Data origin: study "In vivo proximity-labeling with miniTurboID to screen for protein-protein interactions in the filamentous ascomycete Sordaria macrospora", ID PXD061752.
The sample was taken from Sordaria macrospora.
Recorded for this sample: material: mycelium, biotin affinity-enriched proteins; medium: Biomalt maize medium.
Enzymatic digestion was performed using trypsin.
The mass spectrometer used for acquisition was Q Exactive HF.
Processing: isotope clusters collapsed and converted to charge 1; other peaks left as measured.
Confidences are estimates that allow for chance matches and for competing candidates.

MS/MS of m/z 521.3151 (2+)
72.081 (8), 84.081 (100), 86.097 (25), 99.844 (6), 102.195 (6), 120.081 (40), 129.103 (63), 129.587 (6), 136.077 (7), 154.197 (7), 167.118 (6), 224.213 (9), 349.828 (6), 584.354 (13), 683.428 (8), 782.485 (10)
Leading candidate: KMVVPQALR
Reliability: 90%
Lower-ranked matches: none
Modifications: none
Formula: C46H84N14O11S
Mass error: -0.8 ppm
Matched intensity: 51%
Taxon: Sordaria macrospora
Measured neutral mass: 1040.616 Da
Stretches of unproven order: K1-M2, P5-R9
Peak assignments:
72.081 8 immonium V
84.081 100 immonium K-NH3
86.097 25 immonium L/I
99.844 6 ?
102.195 6 ?
120.081 40 ?
129.103 63 ?
129.587 6 ?
136.077 7 ?
154.197 7 ?
167.118 6 ?
224.213 9 ?
349.828 6 ?
584.354 13 y5
683.428 8 y6
782.485 10 y7